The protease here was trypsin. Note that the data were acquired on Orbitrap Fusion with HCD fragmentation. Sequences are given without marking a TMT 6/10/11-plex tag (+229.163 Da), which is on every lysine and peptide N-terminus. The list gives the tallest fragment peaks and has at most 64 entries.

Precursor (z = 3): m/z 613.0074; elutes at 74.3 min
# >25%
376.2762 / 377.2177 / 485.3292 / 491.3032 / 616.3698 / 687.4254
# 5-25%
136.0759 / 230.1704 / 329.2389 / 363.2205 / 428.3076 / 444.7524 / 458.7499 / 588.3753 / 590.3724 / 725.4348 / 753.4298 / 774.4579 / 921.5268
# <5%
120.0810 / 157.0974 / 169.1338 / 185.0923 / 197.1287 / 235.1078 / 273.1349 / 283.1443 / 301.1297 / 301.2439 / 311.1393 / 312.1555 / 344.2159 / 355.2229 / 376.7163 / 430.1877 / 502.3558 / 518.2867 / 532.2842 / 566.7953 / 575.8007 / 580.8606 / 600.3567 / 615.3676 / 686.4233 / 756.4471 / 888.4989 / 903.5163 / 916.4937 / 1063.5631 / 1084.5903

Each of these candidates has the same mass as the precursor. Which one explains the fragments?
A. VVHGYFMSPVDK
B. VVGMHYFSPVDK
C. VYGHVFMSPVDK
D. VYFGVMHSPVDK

The answer is B.

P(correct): 99%
Fragment annotation: imm. F at 120.08, imm. Y at 136.08, int VG at 157.10, int PV-28 at 169.13, int SP at 185.09, int PV at 197.13, tag ion at 230.17, int FS at 235.11, int HY-28 at 273.13, int YF-28 at 283.14, int HY at 301.13, a1 at 301.24, int YF at 311.14, int PVD at 312.16, b1 at 329.24, y4(2+) at 344.22, y1 at 376.28, b5(2+) at 377.22, b2 at 428.31, b6(2+) at 458.75, b3 at 485.33, y2 at 491.30, b7(2+) at 532.28, b8-18(2+) at 566.80, b8(2+) at 575.80, a4 at 588.38, y3 at 590.37, b4 at 616.37, y4 at 687.43, a5 at 725.43, b5 at 753.43, y5-18 at 756.45, y5 at 774.46, a6 at 888.50, y6-18 at 903.52, b6 at 916.49, y6 at 921.53, b7 at 1063.56, y7 at 1084.59